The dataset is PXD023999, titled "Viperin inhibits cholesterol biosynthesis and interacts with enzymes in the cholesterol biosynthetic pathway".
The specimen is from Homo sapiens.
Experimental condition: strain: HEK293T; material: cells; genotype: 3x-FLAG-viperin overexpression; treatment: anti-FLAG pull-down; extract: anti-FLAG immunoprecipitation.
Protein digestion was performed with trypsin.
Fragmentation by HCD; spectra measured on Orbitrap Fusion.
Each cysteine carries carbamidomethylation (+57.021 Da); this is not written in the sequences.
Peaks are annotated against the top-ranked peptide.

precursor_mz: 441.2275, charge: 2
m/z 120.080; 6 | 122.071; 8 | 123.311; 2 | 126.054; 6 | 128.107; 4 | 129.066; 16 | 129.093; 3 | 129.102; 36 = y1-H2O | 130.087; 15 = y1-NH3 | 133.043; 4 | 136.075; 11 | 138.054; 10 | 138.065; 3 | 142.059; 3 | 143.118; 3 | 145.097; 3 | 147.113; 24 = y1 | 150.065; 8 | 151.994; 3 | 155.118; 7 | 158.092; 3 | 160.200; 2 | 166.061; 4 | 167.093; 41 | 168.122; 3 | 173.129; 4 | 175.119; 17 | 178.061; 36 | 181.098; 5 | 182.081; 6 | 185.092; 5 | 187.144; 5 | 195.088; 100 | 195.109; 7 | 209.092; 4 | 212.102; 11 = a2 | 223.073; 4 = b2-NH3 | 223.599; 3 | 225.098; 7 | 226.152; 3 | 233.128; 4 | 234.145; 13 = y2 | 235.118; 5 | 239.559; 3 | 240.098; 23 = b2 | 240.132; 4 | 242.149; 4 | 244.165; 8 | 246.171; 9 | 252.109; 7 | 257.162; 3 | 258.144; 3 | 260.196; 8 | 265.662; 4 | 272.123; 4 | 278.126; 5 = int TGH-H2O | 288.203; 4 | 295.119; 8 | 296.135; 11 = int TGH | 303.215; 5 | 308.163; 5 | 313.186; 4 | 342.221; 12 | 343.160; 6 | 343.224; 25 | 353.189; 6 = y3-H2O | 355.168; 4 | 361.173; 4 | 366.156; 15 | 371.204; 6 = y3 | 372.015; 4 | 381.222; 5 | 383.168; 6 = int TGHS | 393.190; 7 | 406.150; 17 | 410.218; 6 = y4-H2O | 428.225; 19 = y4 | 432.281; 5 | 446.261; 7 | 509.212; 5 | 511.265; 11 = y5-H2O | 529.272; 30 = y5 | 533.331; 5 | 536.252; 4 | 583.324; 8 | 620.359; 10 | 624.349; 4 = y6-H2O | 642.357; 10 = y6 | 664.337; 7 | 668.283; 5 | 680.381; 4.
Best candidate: (-17.03)-QQLTGHSK (high)
Mods: cyclisation to pyroglutamate on the N-terminus | Theoretical neutral mass: 880.4403 Da | Matched intensity: 28% | Protein: Talin-1 (TLN1, Q9Y490) | Residues: 2267-2274 | Taxon: Homo sapiens | Measured neutral mass: 880.440 Da | Order not fixed by the main ion series: Q1-Q2